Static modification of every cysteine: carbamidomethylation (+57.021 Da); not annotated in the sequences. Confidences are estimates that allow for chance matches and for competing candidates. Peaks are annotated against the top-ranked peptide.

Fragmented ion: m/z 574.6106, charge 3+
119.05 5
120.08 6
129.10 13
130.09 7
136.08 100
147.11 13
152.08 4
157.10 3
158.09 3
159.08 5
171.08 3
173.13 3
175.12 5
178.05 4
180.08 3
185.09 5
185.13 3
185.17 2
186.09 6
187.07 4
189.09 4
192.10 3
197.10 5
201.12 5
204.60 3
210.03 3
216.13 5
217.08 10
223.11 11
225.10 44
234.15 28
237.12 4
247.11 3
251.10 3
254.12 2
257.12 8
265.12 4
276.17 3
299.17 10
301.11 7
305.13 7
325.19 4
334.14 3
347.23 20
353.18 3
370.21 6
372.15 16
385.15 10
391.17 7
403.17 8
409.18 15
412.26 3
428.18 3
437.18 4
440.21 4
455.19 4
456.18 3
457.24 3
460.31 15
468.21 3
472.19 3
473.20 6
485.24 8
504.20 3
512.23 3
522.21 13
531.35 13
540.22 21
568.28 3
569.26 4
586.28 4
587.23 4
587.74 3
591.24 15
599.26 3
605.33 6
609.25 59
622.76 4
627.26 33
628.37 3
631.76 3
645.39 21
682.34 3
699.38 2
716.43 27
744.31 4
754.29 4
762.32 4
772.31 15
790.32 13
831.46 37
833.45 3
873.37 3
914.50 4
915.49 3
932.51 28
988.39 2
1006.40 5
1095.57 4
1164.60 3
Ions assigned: 129.10 (y1-H2O+) | 130.09 (y1-NH3+) | 136.08 (immonium Y) | 147.11 (y1+) | 157.10 (int SP-CO) | 158.09 (int AN-CO) | 159.08 (int DA-CO) | 173.13 (int LS-CO) | 185.09 (int SP) | 185.13 (int AL) | 186.09 (int AN) | 187.07 (int DA) | 189.09 (int TD-CO) | 197.10 (a2+) | 201.12 (int LS) | 216.13 (y2-H2O+) | 217.08 (int TD) | 223.11 (int SY-CO) | 225.10 (b2+) | 234.15 (y2+) | 237.12 (int YT-CO) | 247.11 (int YT-H2O) | 251.10 (int SY) | 257.12 (int ANA) | 265.12 (int YT) | 299.17 (int NAL) | 301.11 (int DAN) | 305.13 (b6-H2O++) | 347.23 (y3+) | 370.21 (int ANAL) | 372.15 (int DANA) | 391.17 (b4-H2O+) | 403.17 (int SPSM) | 409.18 (b4+) | 412.26 (int NALL) | 437.18 (b8-H2O++) | 460.31 (y4+) | 512.23 (a5+) | 522.21 (b5-H2O+) | 531.35 (y5+) | 540.22 (b5+) | 609.25 (b6-H2O+) | 622.76 (b12-H2O++) | 627.26 (b6+) | 628.37 (y6-NH3+) | 631.76 (b12++) | 645.39 (y6+) | 716.43 (y7+) | 762.32 (a7+) | 772.31 (b7-H2O+) | 790.32 (b7+) | 831.46 (y8+) | 873.37 (b8-H2O+) | 914.50 (y9-H2O+) | 915.49 (y9-NH3+) | 932.51 (y9+) | 988.39 (b9-H2O+) | 1006.40 (b9+) | 1095.57 (y10+) | 1164.60 (y11-H2O+)
Proposed sequence: HSPSMSYTDANALLSK
Reliability: 0.99
Modified residues: none | Molecular formula: C73H116N20O26S | Theoretical neutral mass: 1720.8090 Da | Intensity explained: 82% | Protein match: PCI domain-containing protein (FUG_LOCUS562620, A0A2H3GPT9) | Taxon: Gibberella zeae

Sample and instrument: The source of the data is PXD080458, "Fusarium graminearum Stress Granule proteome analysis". Sample from Fusarium graminearum. Sample details: extract: stress granule-enriched fraction. Digest: trypsin. Which instrument? Q Exactive.